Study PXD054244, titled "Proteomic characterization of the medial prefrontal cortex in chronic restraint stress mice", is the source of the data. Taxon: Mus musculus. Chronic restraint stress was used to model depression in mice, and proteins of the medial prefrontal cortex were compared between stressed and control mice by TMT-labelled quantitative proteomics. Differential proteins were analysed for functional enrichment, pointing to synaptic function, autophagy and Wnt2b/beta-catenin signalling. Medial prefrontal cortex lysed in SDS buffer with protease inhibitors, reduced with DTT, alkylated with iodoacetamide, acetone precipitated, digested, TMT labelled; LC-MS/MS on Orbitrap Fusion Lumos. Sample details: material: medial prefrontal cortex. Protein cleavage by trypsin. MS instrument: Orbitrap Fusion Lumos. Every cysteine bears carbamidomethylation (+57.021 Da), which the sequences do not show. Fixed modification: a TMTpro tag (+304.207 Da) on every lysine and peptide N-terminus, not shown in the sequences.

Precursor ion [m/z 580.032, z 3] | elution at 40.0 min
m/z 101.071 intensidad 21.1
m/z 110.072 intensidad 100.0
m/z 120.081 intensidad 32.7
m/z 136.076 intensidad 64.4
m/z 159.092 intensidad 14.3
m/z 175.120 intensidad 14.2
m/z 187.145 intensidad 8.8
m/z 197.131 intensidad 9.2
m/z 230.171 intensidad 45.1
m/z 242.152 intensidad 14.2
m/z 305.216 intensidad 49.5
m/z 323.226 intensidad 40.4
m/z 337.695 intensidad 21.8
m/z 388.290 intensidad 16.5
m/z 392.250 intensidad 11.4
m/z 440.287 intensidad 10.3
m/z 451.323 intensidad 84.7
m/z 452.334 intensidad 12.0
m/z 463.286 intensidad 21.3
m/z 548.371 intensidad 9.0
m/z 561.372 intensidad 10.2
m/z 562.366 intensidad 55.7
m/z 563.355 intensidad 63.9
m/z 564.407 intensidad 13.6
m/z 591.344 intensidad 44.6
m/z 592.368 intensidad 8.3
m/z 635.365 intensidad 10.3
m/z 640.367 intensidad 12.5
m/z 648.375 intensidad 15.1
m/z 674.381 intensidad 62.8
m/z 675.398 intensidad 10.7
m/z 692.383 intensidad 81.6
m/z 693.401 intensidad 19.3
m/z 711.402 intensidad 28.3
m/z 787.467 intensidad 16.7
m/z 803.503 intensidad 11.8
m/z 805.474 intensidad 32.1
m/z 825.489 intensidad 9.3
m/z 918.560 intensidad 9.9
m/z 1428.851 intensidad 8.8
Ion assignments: 451.323 -> y1 +K; 392.250 -> b1 +S; 463.286 -> b2 +A; 591.344 -> b3 +Q; 692.383 -> b4 +T; 805.474 -> b5 +I; 918.560 -> b6 +L; 561.372 -> y2-H2O; 803.503 -> y4-NH3; 674.381 -> b4-H2O; 787.467 -> b5-H2O; 563.355 -> a3; 101.071 -> imm Q; 305.216 -> tag ion
Candidate: SAQTILQLQK
ID confidence: 99%
Mods: only the fixed ones; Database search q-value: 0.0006; From protein: Transmembrane and coiled-coil domains protein 1 (Tmcc1, Q69ZZ6); Location: 284-293; Observed mass: 1737.074 Da